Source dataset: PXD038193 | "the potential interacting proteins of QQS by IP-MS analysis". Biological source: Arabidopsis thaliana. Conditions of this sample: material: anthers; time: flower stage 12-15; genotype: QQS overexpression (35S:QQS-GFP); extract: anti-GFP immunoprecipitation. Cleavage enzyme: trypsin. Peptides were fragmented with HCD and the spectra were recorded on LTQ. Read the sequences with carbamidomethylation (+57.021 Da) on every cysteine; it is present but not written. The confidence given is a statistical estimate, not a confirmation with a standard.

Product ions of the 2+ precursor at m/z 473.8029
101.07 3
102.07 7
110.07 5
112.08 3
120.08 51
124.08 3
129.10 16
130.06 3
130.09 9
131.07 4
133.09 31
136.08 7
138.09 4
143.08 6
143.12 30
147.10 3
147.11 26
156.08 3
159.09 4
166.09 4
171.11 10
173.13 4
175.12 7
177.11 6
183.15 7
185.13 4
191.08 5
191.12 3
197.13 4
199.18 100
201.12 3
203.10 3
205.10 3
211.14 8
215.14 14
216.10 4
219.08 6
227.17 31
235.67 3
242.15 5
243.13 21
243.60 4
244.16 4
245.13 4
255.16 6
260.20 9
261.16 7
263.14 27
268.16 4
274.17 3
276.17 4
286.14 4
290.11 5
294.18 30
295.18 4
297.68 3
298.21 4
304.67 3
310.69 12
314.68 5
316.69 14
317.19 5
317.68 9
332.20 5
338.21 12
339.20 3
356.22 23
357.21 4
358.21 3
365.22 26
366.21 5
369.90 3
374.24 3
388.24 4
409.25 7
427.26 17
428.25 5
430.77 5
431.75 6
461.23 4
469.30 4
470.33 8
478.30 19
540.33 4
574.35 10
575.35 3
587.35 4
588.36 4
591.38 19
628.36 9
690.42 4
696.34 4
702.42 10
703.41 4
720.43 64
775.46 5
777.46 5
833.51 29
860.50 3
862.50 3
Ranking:
* ILEILAFK | firm
Modified residues: none | Theoretical neutral mass: 945.5899 Da | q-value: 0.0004 | From protein: U1 small nuclear ribonucleoprotein A (U1A, Q39244) | Protein positions: 48-55 | Protein's organism: Arabidopsis thaliana | Order not shown by the fragments: none
Fragment matches: y1 147.11 | y2 294.18 | y3 365.22 | y4 478.30 | y5 591.38 | y6 720.43 | y7 833.51 | b2 227.17 | b3 356.22 | b4 469.30 | y1-H2O 129.10 | y1-NH3 130.09 | y2-H2O 276.17 | y6-H2O 702.42 | b3-H2O 338.21 | a2 199.18 | internal-LA 185.13 | internal-LE-CO 215.14 | internal-LE 243.13 | internal-ILA 298.21 | internal-LAF 332.20 | internal-EILA 427.26 | imm(F) 120.08